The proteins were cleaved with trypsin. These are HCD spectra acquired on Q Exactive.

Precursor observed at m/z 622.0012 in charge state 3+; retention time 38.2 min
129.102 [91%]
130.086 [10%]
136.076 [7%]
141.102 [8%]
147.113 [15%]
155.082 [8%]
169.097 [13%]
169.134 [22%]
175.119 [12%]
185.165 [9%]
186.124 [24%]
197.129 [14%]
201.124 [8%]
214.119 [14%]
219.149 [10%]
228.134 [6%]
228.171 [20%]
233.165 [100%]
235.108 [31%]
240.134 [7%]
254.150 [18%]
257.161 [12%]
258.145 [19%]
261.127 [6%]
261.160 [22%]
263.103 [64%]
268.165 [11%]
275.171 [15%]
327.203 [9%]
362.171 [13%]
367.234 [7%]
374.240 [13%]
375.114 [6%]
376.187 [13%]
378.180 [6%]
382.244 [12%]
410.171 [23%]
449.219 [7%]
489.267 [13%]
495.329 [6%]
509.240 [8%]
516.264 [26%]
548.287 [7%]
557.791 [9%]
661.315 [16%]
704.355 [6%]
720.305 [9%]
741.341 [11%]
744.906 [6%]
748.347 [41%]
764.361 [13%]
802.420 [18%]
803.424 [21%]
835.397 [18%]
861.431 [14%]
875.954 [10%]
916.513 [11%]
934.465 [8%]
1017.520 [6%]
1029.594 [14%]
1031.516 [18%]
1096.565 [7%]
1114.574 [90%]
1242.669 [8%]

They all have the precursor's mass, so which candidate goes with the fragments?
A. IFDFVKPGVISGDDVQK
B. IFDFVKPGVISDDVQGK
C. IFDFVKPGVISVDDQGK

A, that is, IFDFVKPGVISGDDVQK. b and y ions matched to peaks: 16 for A, 13 for B and 13 for C.

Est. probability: 99%
Peak assignments: y1-H2O = 129.102 | y1-NH3 = 130.086 | y1 = 147.113 | a2 = 233.165 | internal PGV = 254.150 | y2-H2O = 257.161 | y2-NH3 = 258.145 | b2 = 261.160 | y2 = 275.171 | internal DFV = 362.171 | internal PGVI = 367.234 | y3 = 374.240 | internal SGDD = 375.114 | b3 = 376.187 | internal VKPG = 382.244 | internal FDF = 410.171 | y4 = 489.267 | internal FDFV = 509.240 | y11++ = 557.791 | y6 = 661.315 | y14++ = 744.906 | y7 = 748.347 | y15++ = 802.420 | y8 = 861.431 | y16++ = 875.954 | y10 = 1017.520 | y11-H2O = 1096.565 | y11 = 1114.574 | y12 = 1242.669
Probable second peptide in the scan: LM(ox)VEC(cam)AIPVATDVAC(cam)AK, 3+, precursor 621.97. Ions: b2 = 261.127 | y3 = 378.180 | y4 = 449.219 | y5 = 548.287 | b6 = 720.305 | y7 = 764.361 | y8 = 835.397 | y9 = 934.465 | y10 = 1031.516